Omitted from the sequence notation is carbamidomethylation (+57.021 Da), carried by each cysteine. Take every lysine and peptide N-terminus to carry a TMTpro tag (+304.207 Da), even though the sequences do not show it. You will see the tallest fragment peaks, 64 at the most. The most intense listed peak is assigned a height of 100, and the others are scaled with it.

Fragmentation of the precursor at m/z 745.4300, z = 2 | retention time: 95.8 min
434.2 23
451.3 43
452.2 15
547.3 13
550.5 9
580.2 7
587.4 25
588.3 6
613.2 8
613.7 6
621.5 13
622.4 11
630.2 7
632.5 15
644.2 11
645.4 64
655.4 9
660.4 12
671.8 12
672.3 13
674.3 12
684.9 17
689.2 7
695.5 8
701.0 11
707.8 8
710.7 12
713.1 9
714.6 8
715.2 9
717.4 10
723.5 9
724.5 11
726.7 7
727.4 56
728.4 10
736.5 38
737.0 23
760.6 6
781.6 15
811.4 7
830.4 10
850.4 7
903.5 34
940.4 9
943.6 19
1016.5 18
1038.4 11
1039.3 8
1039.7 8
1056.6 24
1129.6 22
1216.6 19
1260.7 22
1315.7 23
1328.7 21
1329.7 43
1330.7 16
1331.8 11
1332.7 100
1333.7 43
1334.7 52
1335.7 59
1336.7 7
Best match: ELLNELLGER
Confidence in the match: 99%
PTMs: only the fixed ones; Formula: C59[13C]7H113N15[15N]2O21; Explained intensity: 23%; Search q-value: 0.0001; Protein: DNA-directed DNA polymerase (KY5_4414c, A0A291QCT0); Location: 234-243; Organism: Streptomyces formicae; Neutral mass: 1488.845 Da; Order not fixed by the main ion series: N4-E5, G8-E9
Assignments: 736.5: parent-H2O++, 903.5: b5+, 587.4: y5+, 1056.6: y9+, 1315.7: b9+, 434.2: b1+, 1129.6: b7+, 943.6: y8+, 1016.5: b6+, 632.5: a3+, 547.3: b2+, 660.4: b3+, 830.4: y7+, 588.3: y5+ 13C

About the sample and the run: Species: Streptomyces formicae. Conditions of this sample: material: whole-cell biomass; medium: SFM agar; time: 5 days growth. Proteolysis: trypsin. Fragmentation by CID; spectra measured on Orbitrap Eclipse. Fragment m/z values are accurate only to about 0.5.